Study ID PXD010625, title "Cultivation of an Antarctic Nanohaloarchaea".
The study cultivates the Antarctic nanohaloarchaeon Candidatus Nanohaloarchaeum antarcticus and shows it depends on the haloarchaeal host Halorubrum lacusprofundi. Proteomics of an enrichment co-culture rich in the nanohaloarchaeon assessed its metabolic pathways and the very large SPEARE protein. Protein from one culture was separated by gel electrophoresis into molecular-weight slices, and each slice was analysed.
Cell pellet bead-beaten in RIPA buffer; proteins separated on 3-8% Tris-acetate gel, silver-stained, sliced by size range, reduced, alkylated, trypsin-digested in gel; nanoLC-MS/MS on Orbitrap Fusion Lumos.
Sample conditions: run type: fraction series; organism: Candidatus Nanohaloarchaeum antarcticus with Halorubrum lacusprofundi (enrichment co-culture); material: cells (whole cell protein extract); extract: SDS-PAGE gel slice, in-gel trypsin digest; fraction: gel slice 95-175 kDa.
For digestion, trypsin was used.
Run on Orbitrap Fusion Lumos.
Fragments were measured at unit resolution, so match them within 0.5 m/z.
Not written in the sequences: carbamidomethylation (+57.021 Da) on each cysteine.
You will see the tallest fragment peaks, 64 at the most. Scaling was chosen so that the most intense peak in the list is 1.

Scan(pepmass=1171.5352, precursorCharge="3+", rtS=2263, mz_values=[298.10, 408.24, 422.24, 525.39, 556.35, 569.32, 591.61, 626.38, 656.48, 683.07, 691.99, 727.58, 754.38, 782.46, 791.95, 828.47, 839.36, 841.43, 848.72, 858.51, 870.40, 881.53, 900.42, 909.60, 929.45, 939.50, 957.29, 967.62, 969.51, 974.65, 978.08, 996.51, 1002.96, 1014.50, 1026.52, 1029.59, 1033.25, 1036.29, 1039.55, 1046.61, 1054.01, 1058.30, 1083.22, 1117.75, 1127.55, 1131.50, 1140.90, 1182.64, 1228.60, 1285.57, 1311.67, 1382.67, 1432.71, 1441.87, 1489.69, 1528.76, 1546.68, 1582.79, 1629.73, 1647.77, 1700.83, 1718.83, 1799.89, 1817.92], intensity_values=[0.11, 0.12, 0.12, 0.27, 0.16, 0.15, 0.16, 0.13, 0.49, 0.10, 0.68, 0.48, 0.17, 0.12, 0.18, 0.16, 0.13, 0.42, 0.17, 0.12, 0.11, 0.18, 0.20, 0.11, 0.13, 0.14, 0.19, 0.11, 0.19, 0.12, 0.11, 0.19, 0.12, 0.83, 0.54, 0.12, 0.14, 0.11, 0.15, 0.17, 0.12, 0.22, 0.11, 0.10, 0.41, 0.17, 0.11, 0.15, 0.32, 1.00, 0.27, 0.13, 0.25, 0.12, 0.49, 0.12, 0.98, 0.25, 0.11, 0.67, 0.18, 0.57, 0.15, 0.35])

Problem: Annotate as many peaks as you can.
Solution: 422.24 y3 +CSR | 754.38 y6 +CTA | 841.43 y7 +S | 969.51 y8 +Q | 1026.52 y9 +G | 1127.55 y10 +T | 1228.60 y11 +T | 1285.57 y12 +G | 1432.71 y13 +F | 1489.69 y14 +G | 1546.68 y15 +G | 1647.77 y16 +T | 1718.83 y17 +A | 1817.92 y18 +V | 909.60 y18^2+ | 525.39 b5 | 626.38 b6 +T | 828.47 b8 +DS | 1014.50 b10 +AD | 556.35 b11^2+ +P | 1182.64 b12 +A | 1311.67 b13 +E | 1382.67 b14 +A | 691.99 b14^2+ | 727.58 b15^2+ +A | 1582.79 b16 +E | 791.95 b16^2+ | 848.72 b17^2+ +I | 1528.76 y15-H2O | 1629.73 y16-H2O | 1700.83 y17-H2O | 1799.89 y18-H2O | 408.24 b4-H2O | 881.53 b9-H2O | 996.51 b10-H2O

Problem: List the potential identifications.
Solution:
1. NPTLVTDSADPAEAAEIVATGGFGTTGQSCTACSR (98%)

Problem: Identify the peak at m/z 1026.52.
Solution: The signal at m/z 1026.52 corresponds to y9, namely the last 9 residues (GQSCTACSR), charge 1+.

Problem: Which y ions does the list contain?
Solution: y3, y6, y7, y8, y9, y10, y11, y12, y13, y14, y15, y16, y17 and y18.